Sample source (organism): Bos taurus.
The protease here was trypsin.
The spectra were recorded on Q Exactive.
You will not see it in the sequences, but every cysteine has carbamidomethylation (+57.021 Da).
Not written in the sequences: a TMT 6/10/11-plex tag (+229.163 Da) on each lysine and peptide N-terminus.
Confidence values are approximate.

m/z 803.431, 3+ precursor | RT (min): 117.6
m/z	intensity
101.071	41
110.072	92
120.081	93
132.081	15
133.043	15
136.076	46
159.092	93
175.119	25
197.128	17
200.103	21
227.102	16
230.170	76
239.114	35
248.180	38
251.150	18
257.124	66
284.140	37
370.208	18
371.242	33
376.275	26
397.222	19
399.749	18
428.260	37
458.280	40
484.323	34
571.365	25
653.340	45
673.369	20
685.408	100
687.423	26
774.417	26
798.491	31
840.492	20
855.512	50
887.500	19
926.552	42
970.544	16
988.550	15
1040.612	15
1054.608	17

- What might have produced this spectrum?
  LDLNLGAQATWTELPWLHT (prob. 0.99)

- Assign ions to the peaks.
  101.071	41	imm(Q)
110.072	92	imm(H)
120.081	93	none
132.081	15	none
133.043	15	none
136.076	46	none
159.092	93	imm(W)
175.119	25	none
197.128	17	none
200.103	21	int AQ
227.102	16	none
230.170	76	intact tag
239.114	35	y2-H2O+
248.180	38	none
251.150	18	int LH
257.124	66	y2+
284.140	37	int PW
370.208	18	y3+
371.242	33	none
376.275	26	none
397.222	19	int LPW
399.749	18	none
428.260	37	none
458.280	40	b2+
484.323	34	none
571.365	25	b3+
653.340	45	y5+
673.369	20	none
685.408	100	b4+
687.423	26	none
774.417	26	none
798.491	31	b5+
840.492	20	none
855.512	50	b6+
887.500	19	none
926.552	42	b7+
970.544	16	none
988.550	15	none
1040.612	15	none
1054.608	17	b8+

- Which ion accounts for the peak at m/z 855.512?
  m/z 855.512 is identified as b6+, representing the first 6 residues (LDLNLG), charge 1+.

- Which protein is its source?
  Hemopexin (HPX, Q3SZV7), residues 376 to 394.

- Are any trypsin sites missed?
  No.